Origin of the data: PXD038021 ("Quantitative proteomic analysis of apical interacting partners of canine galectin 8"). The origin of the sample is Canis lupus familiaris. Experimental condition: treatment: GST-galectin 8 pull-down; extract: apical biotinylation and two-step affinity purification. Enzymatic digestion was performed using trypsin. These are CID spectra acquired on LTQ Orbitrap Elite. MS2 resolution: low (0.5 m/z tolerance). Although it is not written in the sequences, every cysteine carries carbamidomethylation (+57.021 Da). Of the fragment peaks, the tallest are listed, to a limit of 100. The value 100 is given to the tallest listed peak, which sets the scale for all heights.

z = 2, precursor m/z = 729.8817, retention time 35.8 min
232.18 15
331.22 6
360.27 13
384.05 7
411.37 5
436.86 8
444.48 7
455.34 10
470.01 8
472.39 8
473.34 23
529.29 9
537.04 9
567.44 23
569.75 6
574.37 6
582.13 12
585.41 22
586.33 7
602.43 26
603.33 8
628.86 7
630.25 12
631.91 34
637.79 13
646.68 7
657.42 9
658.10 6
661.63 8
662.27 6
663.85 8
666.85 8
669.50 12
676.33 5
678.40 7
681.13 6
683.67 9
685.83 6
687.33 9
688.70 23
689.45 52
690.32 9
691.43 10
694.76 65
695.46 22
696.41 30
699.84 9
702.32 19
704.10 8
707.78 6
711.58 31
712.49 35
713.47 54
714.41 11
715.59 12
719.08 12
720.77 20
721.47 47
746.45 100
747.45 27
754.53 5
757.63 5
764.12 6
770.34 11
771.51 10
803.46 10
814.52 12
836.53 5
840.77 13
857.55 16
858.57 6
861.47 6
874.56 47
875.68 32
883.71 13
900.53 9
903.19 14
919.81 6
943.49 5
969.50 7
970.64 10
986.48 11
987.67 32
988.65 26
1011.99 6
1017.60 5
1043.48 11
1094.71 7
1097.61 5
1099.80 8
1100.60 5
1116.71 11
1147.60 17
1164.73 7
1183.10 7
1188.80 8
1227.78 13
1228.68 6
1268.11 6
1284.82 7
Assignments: 232.18 [y2], 360.27 [y3], 455.34 [y4-H2O or b5-NH3], 472.39 [b5], 473.34 [y4], 567.44 [b6-H2O], 585.41 [b6], 586.33 [b6 M+1], 602.43 [y5], 603.33 [y5 M+1], 689.45 [y6], 690.32 [y6 M+1], 695.46 [b7-H2O], 696.41 [b7-NH3], 713.47 [b7], 714.41 [b7 M+1], 746.45 [y7], 747.45 [y7 M+1], 770.34 [b8], 857.55 [b9], 858.57 [b9 M+1], 874.56 [y8], 875.68 [y8 M+1], 986.48 [b10], 987.67 [y9], 1116.71 [y10], 1227.78 [b12], 1228.68 [b12 M+1], 1284.82 [b13]
Peptide candidates:
#1 LASAELQGSELQGR [confident, 99%]
Theoretical neutral mass: 1457.7474 Da; Share of listed intensity explained: 45%; Bond coverage: 10 of 13; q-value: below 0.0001; Source protein: Basal cell adhesion molecule (BCAM, A0A8C0RAP6); Organism: Canis lupus; Neutral mass: 1457.749 Da